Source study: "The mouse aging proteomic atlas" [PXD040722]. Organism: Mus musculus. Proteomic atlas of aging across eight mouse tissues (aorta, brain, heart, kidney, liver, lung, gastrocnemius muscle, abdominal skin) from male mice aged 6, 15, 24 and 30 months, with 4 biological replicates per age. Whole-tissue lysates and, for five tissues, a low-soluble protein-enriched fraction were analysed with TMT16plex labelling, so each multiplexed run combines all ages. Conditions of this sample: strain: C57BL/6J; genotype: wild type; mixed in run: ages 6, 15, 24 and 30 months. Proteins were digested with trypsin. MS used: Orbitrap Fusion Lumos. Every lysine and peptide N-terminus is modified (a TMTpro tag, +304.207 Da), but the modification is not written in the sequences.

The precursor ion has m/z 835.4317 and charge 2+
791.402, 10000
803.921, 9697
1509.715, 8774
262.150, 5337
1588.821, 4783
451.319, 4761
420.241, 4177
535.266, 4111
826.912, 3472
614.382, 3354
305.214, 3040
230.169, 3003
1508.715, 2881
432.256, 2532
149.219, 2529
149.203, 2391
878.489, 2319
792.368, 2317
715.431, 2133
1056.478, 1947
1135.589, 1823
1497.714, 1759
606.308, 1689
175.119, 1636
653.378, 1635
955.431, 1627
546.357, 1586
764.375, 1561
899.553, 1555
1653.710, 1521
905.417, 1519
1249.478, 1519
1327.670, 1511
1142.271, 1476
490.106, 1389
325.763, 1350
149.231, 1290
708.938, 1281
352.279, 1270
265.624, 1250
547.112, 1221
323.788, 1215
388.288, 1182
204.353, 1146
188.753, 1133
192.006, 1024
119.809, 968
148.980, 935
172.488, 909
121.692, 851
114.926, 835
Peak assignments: y1 +K (451.32); y2 +Y (614.38); y3 +T (715.43); y4 +Y (878.49); y7 +AGE (1135.59); b1 +D (420.24); b2 +D (535.27); b3 +A (606.31); b5 +GE (792.37); b6 +Y (955.43); b7 +T (1056.48); a5 (764.38); parent-17(2+) (826.91); whole tag (305.21)
Candidate peptides:
1. DDAGEYTYK | 99%
Mods: only the fixed ones; Calculated mass: 1668.8492 Da; Backbone bonds with an ion: 7 of 8; Taxon: Mus musculus; Measured neutral mass: 1668.849 Da; Residues whose order the peaks leave open: G4-E5